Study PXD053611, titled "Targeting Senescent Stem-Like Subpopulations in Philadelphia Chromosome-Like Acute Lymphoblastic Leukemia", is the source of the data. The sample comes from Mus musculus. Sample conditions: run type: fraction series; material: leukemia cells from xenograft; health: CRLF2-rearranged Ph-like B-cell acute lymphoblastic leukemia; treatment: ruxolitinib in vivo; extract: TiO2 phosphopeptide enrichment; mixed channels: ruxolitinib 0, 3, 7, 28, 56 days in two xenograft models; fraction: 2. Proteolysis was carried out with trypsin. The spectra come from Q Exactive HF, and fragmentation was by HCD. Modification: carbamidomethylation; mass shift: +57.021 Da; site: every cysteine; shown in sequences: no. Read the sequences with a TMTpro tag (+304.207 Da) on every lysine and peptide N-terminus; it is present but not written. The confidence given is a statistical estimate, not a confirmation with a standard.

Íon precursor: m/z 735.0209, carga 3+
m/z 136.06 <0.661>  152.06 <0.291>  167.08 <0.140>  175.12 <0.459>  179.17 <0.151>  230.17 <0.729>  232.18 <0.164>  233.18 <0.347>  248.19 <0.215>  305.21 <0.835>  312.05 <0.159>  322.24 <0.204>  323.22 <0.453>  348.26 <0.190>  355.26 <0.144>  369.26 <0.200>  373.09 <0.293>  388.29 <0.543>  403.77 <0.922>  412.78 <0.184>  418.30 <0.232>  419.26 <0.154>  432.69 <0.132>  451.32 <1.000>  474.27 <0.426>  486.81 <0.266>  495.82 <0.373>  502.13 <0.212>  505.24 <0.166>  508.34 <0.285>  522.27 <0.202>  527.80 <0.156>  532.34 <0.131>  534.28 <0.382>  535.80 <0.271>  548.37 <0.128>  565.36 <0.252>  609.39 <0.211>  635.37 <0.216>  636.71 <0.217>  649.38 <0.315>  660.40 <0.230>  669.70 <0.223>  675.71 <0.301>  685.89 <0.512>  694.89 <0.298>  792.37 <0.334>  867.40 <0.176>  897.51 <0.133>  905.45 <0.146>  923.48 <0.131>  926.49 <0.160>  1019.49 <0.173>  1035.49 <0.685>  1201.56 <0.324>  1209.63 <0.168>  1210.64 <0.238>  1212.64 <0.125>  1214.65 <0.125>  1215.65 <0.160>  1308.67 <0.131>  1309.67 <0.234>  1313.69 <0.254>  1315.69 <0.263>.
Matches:
1. KS[+79.9663]PS[+79.9663]PAGGGSSPYSR (confidence 90%)
Modifications: phosphorylation on S2 and phosphorylation on S4
Formula: C76[13C]14H147N21[15N]4O34P2
Calculated monoisotopic mass: 2202.0369 Da
Matched intensity: 25%
Protein: Cyclin-dependent kinase 13 (Cdk13, Q69ZA1)
Protein positions: 340-354
Stretches of unproven order: S2-S4, P5-A6, G7-S11, P12-S14
What each peak is:
y1	175.12
cleaved tag	305.21
b1++	369.26
b2-H3PO4++	403.77
y4-NH3	505.24
y4	522.27
b4-H3PO4++	535.80
y8-H2O	792.37
y9	867.40
y11	1035.49
y13-H3PO4	1201.56